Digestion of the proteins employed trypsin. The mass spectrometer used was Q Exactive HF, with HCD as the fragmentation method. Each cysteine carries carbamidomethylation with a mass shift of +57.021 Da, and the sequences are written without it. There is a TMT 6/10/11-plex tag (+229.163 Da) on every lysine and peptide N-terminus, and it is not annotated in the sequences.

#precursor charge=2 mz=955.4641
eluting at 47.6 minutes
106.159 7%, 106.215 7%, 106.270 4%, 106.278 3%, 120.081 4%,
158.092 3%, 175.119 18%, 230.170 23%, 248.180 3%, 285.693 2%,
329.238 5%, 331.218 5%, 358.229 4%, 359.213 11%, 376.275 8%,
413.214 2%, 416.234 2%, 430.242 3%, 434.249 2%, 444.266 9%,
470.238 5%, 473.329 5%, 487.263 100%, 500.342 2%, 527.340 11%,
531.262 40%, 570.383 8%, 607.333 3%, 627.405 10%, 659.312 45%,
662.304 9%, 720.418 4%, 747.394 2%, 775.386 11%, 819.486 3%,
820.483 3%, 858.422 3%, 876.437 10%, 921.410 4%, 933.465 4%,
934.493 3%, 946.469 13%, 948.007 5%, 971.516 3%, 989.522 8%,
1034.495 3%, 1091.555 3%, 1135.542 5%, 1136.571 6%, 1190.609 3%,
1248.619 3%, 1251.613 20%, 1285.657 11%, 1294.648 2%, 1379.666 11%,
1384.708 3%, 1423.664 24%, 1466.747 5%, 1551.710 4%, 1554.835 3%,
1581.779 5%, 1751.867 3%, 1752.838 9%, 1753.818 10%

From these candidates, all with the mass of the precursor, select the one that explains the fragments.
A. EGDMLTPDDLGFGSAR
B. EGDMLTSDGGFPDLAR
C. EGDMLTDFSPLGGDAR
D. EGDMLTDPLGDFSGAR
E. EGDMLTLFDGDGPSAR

E = EGDMLTLFDGDGPSAR. b and y ion matches: 12 for A, 12 for B, 12 for C, 12 for D and 19 for E.

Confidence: 0.99
Fragment matches:
y1 +R 175.119
y4 +PSA 430.242
y5 +G 487.263
y7 +GD 659.312
y9 +FD 921.410
y10 +L 1034.495
y11 +T 1135.542
y12 +L 1248.619
y13 +M 1379.666
y15 +GD 1551.710
b1 +E 359.213
b2 +G 416.234
b3 +D 531.262
b4 +M 662.304
b5 +L 775.386
b6 +T 876.437
b7 +L 989.522
b9 +FD 1251.613
b11 +GD 1423.664
y1-NH3 158.092
y4-NH3 413.214
y5-NH3 470.238
b6-H2O 858.422
b7-H2O 971.516
a1 331.218
a5 747.394
p-H2O²⁺ 946.469
imm. F 120.081
tag ion 230.170